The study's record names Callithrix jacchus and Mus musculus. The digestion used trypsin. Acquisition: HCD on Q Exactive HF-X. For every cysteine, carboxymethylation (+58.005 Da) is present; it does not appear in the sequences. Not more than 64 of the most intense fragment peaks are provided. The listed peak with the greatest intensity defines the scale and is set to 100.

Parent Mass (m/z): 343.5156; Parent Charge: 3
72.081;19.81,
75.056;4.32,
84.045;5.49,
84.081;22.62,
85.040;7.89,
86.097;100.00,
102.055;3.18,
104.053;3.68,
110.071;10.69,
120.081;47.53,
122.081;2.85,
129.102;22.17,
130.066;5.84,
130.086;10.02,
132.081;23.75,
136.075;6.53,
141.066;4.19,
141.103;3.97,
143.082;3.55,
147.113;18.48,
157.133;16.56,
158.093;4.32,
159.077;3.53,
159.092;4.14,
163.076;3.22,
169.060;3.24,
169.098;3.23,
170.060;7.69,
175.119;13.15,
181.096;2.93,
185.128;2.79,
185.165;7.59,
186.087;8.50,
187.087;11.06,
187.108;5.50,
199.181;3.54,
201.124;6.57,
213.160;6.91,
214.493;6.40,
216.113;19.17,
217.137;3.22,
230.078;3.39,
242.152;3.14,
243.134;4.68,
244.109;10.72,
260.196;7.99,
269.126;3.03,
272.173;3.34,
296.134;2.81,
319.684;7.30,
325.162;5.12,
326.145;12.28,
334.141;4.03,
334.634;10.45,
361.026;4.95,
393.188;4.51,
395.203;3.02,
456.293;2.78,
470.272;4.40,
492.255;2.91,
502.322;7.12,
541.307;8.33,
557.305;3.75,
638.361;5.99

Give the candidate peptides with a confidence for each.
GWFPASHVK (confidence 99%)

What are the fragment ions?
147.113 y1, 470.272 y4, 541.307 y5, 638.361 y6, 319.684 y6^2+, 244.109 b2, 129.102 y1-18, 130.086 y1-17, 216.113 a2, 296.134 int. ASH, 393.188 int. PASH, 395.203 int. ASHV, 492.255 int. PASHV, 72.081 imm. V, 84.081 imm. K-17, 110.071 imm. H, 120.081 imm. F, 159.092 imm. W

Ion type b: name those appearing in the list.
b2.